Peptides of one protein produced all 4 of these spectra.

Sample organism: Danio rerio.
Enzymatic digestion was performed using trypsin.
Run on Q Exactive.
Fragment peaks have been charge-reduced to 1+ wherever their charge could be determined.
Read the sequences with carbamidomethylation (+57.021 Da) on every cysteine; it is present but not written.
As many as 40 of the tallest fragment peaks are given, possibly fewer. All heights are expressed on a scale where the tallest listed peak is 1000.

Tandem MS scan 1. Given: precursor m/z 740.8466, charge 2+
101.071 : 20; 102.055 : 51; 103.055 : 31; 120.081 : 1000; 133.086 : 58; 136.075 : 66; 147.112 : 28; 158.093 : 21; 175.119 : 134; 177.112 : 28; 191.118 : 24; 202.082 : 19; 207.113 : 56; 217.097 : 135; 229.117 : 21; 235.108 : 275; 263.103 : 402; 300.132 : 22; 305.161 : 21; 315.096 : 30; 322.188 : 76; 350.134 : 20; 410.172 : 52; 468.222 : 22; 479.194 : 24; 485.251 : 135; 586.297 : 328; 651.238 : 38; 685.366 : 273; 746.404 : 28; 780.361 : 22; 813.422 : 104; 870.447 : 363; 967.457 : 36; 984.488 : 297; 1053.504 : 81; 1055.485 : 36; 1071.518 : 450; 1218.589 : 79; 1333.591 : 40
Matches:
1) FDFSNGQVTYFR | near certain
Ions assigned: 175.119 [y_1], 322.188 [y_2], 485.251 [y_3], 586.297 [y_4], 685.366 [y_5], 813.422 [y_6], 870.447 [y_7], 984.488 [y_8], 1071.518 [y_9], 1218.589 [y_10], 263.103 [b_2], 410.172 [b_3], 158.093 [y_1-NH3], 305.161 [y_2-NH3], 468.222 [y_3-NH3], 967.457 [y_8-NH3], 1053.504 [y_9-H2O], 479.194 [b_4-H2O], 651.238 [b_6-NH3], 235.108 [a_2], 202.082 [internal SN], 300.132 [internal NGQ], 350.134 [internal DFS], 101.071 [immonium Q], 120.081 [immonium F], 136.075 [immonium Y]

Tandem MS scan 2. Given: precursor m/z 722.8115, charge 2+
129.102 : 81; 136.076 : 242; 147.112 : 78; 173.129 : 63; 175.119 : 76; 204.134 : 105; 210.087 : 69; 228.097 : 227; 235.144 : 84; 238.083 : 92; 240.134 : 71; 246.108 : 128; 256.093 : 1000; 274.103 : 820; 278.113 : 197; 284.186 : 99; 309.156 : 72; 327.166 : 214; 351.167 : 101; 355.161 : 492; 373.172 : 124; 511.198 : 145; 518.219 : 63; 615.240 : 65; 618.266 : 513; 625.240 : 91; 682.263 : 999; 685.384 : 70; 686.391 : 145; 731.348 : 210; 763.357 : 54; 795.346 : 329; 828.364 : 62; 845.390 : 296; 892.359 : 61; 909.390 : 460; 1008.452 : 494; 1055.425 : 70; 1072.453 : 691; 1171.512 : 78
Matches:
1) DGTVYNIGNCM[+15.9949]GK | near certain
Ions assigned: 147.112 [y_1], 204.134 [y_2], 351.167 [y_3], 511.198 [y_4], 625.240 [y_5], 682.263 [y_6], 795.346 [y_7], 909.390 [y_8], 1072.453 [y_9], 1171.512 [y_10], 274.103 [b_3], 373.172 [b_4], 763.357 [b_7], 129.102 [y_1-H2O], 618.266 [y_6-CH4SO], 731.348 [y_7-CH4SO], 845.390 [y_8-CH4SO], 892.359 [y_8-NH3], 1008.452 [y_9-CH4SO], 1055.425 [y_9-NH3], 256.093 [b_3-H2O], 355.161 [b_4-H2O], 518.219 [b_5-H2O], 246.108 [a_3], 278.113 [internal YN], 136.076 [immonium Y]

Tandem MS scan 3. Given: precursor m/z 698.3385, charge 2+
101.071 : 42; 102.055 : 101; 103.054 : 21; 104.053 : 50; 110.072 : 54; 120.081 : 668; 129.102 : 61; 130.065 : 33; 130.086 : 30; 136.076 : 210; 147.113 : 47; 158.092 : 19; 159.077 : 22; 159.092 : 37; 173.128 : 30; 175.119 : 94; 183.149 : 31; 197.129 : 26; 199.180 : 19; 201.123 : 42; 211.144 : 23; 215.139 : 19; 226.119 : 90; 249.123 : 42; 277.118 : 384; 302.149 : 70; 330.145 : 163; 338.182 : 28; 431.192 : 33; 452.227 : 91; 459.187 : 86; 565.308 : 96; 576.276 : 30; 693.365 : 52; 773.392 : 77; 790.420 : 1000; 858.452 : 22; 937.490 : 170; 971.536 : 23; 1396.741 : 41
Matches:
1) [-17.0265]-QAFEFPQINYR | near certain
Ions assigned: 175.119 [y_1], 338.182 [y_2], 452.227 [y_3], 565.308 [y_4], 693.365 [y_5], 790.420 [y_6], 937.490 [y_7], 330.145 [b_3], 459.187 [b_4], 158.092 [y_1-NH3], 773.392 [y_6-NH3], 302.149 [a_3], 431.192 [a_4], 226.119 [internal PQ], 249.123 [internal FE-CO], 277.118 [internal FE], 101.071 [immonium Q], 102.055 [immonium E], 120.081 [immonium F], 136.076 [immonium Y]

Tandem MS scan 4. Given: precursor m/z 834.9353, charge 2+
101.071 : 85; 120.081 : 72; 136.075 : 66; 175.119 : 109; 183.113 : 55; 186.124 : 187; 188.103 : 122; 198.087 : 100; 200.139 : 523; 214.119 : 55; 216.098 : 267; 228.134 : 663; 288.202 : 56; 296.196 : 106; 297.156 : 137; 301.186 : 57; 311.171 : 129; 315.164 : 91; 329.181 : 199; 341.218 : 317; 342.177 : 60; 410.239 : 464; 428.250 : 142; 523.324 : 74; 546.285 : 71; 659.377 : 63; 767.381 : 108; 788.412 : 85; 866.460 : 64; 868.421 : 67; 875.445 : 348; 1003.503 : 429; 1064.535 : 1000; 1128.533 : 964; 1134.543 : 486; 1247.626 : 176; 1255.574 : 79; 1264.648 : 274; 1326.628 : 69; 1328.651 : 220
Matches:
1) NLISLPYTTATATM[+15.9949]R | near certain
Ions assigned: 175.119 [y_1], 868.421 [y_8], 1128.533 [y_10], 1328.651 [y_12], 228.134 [b_2], 341.218 [b_3], 428.250 [b_4], 1064.535 [y_10-CH4SO], 1264.648 [y_12-CH4SO], 410.239 [b_4-H2O], 523.324 [b_5-H2O], 200.139 [a_2], 136.075 [immonium Y]

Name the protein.
Retinoid isomerohydrolase (rpe65a, Q6PBW5).

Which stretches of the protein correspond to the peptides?
FDFSNGQVTYFR (70-81), DGTVYNIGNCMGK (186-198), NLISLPYTTATATMR (382-396), QAFEFPQINYR (414-424).

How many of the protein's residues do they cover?
51 of 531 residues; coverage 10%.